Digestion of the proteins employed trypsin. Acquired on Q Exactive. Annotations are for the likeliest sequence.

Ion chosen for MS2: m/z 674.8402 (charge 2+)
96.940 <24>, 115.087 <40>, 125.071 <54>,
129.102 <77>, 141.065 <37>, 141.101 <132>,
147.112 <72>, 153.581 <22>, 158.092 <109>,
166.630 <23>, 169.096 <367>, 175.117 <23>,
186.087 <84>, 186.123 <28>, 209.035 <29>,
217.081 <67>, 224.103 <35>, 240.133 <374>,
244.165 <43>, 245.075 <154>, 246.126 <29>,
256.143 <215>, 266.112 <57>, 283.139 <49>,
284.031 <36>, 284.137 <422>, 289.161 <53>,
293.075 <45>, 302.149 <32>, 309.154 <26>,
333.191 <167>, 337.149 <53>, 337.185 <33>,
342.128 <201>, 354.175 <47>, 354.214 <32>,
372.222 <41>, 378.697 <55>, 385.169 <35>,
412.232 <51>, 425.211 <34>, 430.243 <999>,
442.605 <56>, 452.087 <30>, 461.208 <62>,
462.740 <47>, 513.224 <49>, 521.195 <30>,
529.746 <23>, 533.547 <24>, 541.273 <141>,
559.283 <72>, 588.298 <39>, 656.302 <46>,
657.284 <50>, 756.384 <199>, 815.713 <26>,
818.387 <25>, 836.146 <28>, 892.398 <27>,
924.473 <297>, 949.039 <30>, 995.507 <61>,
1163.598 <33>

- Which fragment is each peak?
  y1-H2O 129.102; y1 147.112; a2 158.092; b2 186.087; internal APA 240.133; y2 244.165; b3-NH3 266.112; b3 283.139; b4-NH3 337.149; internal PAAP 337.185; b4 354.175; y3-H2O 354.214; y3 372.222; y7^2+ 378.697; internal PATD 385.169; b5 425.211; y9^2+ 462.740; internal PATDQ 513.224; y5 588.298; y7 756.384; y9 924.473; y10 995.507; y12 1163.598

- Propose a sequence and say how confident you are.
  - NAPAAPAPATDQPK, 99%

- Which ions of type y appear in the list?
  y1, y2, y3, y5, y7, y9, y10 and y12.

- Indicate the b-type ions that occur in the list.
  b2, b3, b4 and b5.

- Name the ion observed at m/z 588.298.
  m/z 588.298 is identified as y5, representing the last 5 residues (TDQPK), charge 1+.